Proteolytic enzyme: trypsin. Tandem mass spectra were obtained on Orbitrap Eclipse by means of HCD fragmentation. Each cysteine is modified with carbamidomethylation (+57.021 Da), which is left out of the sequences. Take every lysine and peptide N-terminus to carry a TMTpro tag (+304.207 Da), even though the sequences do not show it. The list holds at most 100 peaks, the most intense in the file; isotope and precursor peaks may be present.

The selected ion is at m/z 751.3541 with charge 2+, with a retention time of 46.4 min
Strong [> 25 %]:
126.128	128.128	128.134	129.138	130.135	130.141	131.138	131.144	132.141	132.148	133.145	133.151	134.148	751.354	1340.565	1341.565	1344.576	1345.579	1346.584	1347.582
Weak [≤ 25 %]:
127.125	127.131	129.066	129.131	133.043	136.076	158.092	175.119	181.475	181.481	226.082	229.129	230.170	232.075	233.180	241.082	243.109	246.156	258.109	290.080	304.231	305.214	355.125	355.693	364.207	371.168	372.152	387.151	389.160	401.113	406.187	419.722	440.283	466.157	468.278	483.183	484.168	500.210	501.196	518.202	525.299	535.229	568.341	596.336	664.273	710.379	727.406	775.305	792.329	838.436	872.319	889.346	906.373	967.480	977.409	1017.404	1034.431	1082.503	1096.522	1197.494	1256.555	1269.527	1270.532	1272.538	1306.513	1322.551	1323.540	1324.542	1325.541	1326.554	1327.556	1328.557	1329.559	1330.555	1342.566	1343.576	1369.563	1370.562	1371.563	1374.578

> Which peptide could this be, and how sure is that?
{"YGANQEECAR": "secure, 99%"}

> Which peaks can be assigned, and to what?
tag reporter (126.13), tag reporter (127.13), tag reporter (127.13), tag reporter (128.13), tag reporter (128.13), tag reporter (129.13), tag reporter (129.14), tag reporter (130.14), tag reporter (130.14), tag reporter (131.14), tag reporter (131.14), tag reporter (132.14), tag reporter (132.15), imm(C(cam)) (133.04), tag reporter (133.15), tag reporter (133.15), tag reporter (134.15), imm(Y) (136.08), y1-NH3 (158.09), y1 (175.12), y2-NH3 (229.13), int GAN (243.11), y2 (246.16), cleaved tag (305.21), int GANQ (371.17), int NQE (372.15), int QEE (387.15), y3-NH3 (389.16), y3 (406.19), a1 (440.28), b1 (468.28), int NQEE (501.20), y4-NH3 (518.20), b2 (525.30), y4 (535.23), a3 (568.34), b3 (596.34), y5 (664.27), b4 (710.38), precursor++ (751.35), y6-NH3 (775.31), y6 (792.33), b5 (838.44), y7-NH3 (889.35), y7 (906.37), b6 (967.48), y8 (977.41), y9-NH3 (1017.40), y9 (1034.43), b7 (1096.52), b8 (1256.56)